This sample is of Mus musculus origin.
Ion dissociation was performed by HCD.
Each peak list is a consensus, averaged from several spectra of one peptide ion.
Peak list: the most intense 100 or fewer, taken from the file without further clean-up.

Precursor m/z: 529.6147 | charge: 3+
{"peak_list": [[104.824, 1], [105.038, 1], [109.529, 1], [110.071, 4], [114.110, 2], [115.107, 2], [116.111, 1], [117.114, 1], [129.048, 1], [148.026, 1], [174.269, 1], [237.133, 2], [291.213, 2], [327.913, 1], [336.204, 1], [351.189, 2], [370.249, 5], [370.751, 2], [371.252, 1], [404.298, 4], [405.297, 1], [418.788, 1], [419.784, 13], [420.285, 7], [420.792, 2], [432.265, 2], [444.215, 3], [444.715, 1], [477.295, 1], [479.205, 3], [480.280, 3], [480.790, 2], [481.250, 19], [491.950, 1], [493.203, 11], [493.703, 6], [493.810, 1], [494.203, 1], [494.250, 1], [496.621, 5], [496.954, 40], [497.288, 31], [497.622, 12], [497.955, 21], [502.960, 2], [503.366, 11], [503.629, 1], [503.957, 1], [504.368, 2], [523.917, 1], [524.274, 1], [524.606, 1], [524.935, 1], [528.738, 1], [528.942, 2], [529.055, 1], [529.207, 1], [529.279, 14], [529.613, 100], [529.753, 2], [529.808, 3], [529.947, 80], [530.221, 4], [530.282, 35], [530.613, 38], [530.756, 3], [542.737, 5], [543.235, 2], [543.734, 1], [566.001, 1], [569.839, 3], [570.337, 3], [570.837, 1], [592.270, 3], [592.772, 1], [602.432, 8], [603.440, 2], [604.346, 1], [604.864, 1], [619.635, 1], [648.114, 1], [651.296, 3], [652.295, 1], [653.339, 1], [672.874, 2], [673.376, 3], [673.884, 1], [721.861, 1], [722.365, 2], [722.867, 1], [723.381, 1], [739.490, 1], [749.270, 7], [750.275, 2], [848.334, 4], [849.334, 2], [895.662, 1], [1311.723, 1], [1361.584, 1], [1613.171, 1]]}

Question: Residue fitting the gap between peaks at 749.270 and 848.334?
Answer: The gap is 99.064, which matches valine (V), residue mass 99.068.

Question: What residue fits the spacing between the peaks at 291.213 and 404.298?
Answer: Observed difference: 113.085. Matching residue: leucine or isoleucine (L/I). Residue mass: 113.084.

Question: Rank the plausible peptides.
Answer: (itraq4)-HS(ph)GQDVHVVLK(itraq4)
Chance of being right: 0.99

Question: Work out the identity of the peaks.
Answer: 110.071 imm. H, 114.110 reporter ion, 115.107 reporter ion, 116.111 reporter ion, 117.114 reporter ion, 237.133 int VH, 291.213 y(1), 336.204 int VHV, 351.189 b(2)-H3PO4, 370.249 y(5)++, 370.751 y(5)++ isotope, 371.252 y(5)++ 2nd isotope, 404.298 y(2), 405.297 y(2) isotope, 419.784 y(6)++, 420.285 y(6)++ isotope, 420.792 y(6)++ 2nd isotope, 444.215 b(7)-H3PO4++, 444.715 b(7)-H3PO4++ isotope, 477.295 y(7)++, 493.203 b(7)++, 493.703 b(7)++ isotope, 494.203 b(7)++ 2nd isotope, 496.954 p-H3PO4+++, 497.288 p-H3PO4+++ isotope, 497.622 p-H3PO4+++ 2nd isotope, 497.955 p-H3PO4+++ 3rd isotope, 503.366 y(3), 504.368 y(3) isotope, 529.613 p+++, 529.947 p+++ isotope, 530.282 p+++ 2nd isotope, 530.613 p+++ 3rd isotope, 542.737 b(8)++, 543.235 b(8)++ isotope, 543.734 b(8)++ 2nd isotope, 569.839 y(9)++, 570.337 y(9)++ isotope, 570.837 y(9)++ 2nd isotope, 592.270 b(9)++, 592.772 b(9)++ isotope, 602.432 y(4), 603.440 y(4) isotope, 604.346 y(10)-H3PO4++, 651.296 b(5)-H3PO4, 652.295 b(5)-H3PO4 isotope, 653.339 y(10)++, 739.490 y(5), 749.270 b(5), 750.275 b(5) isotope, 848.334 b(6), 849.334 b(6) isotope

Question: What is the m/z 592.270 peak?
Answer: mz=592.270; ion=b(9)++; description=the first 9 residues (HSGQDVHVV), charge 2+

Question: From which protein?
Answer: NSFL1 cofactor p47 (Nsfl1c, Q9CZ44), residues 175 to 185.

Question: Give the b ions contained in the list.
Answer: b5, b6, b7, b8 and b9.